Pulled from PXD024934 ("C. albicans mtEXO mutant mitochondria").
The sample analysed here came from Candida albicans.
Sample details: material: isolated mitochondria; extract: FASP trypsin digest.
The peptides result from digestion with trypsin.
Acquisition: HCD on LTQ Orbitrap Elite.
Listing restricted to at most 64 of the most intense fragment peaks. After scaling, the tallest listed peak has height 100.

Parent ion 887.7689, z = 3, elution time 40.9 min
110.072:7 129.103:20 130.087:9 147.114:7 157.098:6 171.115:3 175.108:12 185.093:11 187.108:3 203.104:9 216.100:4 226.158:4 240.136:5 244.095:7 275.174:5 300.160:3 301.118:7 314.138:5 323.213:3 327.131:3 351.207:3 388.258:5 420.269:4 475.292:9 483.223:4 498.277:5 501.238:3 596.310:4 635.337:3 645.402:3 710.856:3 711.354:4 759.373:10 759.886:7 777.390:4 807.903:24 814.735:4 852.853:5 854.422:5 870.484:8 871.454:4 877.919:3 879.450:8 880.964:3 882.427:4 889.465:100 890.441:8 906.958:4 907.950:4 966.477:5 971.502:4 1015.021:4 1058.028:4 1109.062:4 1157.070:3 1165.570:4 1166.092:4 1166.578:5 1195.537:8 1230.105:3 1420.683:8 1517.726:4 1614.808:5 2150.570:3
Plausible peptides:
1) TTENTSSKPTPPPKNDETTHFGFK [99%]
PTMs: none
Chemical formula: C116H177N31O41
Calculated monoisotopic mass: 2660.2718 Da
Precursor mass error: +4.9 ppm
Intensity explained: 41%
Backbone bonds with an ion: 13 of 23
Protein's organism: Candida albicans
Observed mass: 2660.285 Da
Specificity: one end was not made by the enzyme
Residues whose order the peaks leave open: N4-T5, S6-K8, P9-T10, P13-K14, N15-D16, E17-T19, G22-F23
Fragment ions:
  110.072 imm H
  129.103 y1-H2O
  130.087 y1-NH3
  147.114 y1
  175.108 a2
  185.093 b2-H2O
  203.104 b2
  314.138 b3-H2O
  323.213 internal PPK
  351.207 y3
  498.277 y4
  635.337 y5
  710.856 y12++
  711.354 y12++ 13C
  759.373 y13++
  777.390 y21+++
  807.903 y14++
  906.958 y16++
  966.477 y8
  1058.028 y19++
  1157.070 y21-NH3++
  1165.570 y21++
  1195.537 y10
  1230.105 y22++
  1420.683 y12
  1517.726 y13
  1614.808 y14